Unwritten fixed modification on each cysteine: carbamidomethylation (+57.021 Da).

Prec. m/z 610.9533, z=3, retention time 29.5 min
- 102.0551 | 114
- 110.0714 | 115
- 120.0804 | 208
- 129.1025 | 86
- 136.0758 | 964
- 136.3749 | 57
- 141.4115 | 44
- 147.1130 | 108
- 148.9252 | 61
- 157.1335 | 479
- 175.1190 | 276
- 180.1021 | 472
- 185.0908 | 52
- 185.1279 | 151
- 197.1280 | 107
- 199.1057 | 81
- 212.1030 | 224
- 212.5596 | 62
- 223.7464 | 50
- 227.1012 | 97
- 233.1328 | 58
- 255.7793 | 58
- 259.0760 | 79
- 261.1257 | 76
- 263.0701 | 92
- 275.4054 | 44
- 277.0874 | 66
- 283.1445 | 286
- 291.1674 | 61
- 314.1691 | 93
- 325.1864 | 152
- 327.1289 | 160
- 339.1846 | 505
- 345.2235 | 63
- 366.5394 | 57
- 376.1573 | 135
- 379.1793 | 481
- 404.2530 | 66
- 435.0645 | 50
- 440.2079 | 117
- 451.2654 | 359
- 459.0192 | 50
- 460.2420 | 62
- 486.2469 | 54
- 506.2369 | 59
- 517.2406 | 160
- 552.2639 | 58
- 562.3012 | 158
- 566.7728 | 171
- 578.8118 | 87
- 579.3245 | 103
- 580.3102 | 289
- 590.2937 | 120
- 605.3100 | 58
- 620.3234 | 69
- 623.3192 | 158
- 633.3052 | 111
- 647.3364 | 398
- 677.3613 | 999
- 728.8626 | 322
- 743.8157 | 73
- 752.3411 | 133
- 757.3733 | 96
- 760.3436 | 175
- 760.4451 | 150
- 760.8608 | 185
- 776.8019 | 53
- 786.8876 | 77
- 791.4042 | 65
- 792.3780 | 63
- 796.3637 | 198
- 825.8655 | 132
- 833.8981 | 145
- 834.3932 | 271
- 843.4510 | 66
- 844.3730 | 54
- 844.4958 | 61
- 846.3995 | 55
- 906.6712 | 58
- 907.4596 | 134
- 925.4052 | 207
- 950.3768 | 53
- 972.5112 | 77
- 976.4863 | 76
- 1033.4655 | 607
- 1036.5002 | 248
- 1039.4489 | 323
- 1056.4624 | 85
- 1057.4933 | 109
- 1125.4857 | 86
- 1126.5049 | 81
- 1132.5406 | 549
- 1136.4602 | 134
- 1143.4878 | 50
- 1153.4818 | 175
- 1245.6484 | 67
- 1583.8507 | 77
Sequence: YFDRVDENNPEYLR selected as M+1
Confidence: good
Formula: C81H116N22O27
Calculated mass: 1828.8380 Da
Share of listed intensity explained: 36%
Backbone bonds with an ion: 8 of 13
Protein match: Alpha-adducin (ADD1, P35611)
Neutral mass: 1829.838 Da (M+1 peak)
Identified fragments: [(677.36, "y5+"), (136.08, "immonium Y"), (339.18, "y5++"), (451.27, "y3+"), (1039.45, "b8+"), (580.31, "y4+"), (283.14, "a2+"), (175.12, "y1+"), (834.39, "y13++ isotope"), (120.08, "immonium F"), (925.41, "b7+"), (796.36, "b6+"), (1153.48, "b9+"), (562.30, "y4-H2O+"), (833.90, "y13++"), (1136.46, "b9-NH3+"), (102.06, "immonium E"), (791.40, "y6+")]
Likely co-fragmented peptide: AIEM[+15.9949]LGGELGSK/2 at m/z 610.81, with y1+ 147.11, b2+ 185.13, y3+ 291.17, b3+ 314.17, y4+ 404.25, y7+ 647.34, y9+ 907.46, y10+ 1036.50

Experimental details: Derived from Homo sapiens. Enzyme used for proteolysis: trypsin. The fragments were produced by HCD.